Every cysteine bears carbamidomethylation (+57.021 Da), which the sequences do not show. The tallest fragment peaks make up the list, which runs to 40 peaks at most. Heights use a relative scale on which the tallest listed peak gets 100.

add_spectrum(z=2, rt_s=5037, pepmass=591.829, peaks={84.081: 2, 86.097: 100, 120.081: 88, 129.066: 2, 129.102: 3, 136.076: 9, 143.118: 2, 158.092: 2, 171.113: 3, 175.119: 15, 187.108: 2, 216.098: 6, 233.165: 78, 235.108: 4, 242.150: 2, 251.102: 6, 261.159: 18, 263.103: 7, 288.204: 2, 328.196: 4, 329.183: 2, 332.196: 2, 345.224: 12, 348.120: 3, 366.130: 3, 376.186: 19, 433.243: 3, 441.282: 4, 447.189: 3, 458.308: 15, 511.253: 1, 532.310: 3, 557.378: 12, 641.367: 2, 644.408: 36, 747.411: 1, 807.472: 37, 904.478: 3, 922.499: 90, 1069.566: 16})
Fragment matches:
* 86.10 = immonium L/I
* 922.50 = y8
* 120.08 = immonium F
* 233.17 = a2
* 807.47 = y7
* 644.41 = y6
* 376.19 = b3
* 261.16 = b2
* 1069.57 = y9
* 458.31 = y4
* 175.12 = y1
* 345.22 = y3
* 557.38 = y5
* 136.08 = immonium Y
* 263.10 = int FD
* 251.10 = int YS
* 235.11 = int FD-28
* 441.28 = y4-17
* 328.20 = y3-17
* 171.11 = int IG
* 348.12 = int DYS-18
* 366.13 = int DYS
* 187.11 = int SV
* 288.20 = y2
* 158.09 = y1-17
* 143.12 = int IG-28
Proposed peptides:
1. LFDYSVIGIR: 99%
Modifications: none; Intensity explained: 94%; Cleavages seen: 9 of 9; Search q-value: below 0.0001; Measured neutral mass: 1181.643 Da

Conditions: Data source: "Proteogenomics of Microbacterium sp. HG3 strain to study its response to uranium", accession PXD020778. organism=Microbacterium sp. The sample: strain: HG3. Proteins were cut into peptides with trypsin. The instrument in this experiment was Q Exactive HF.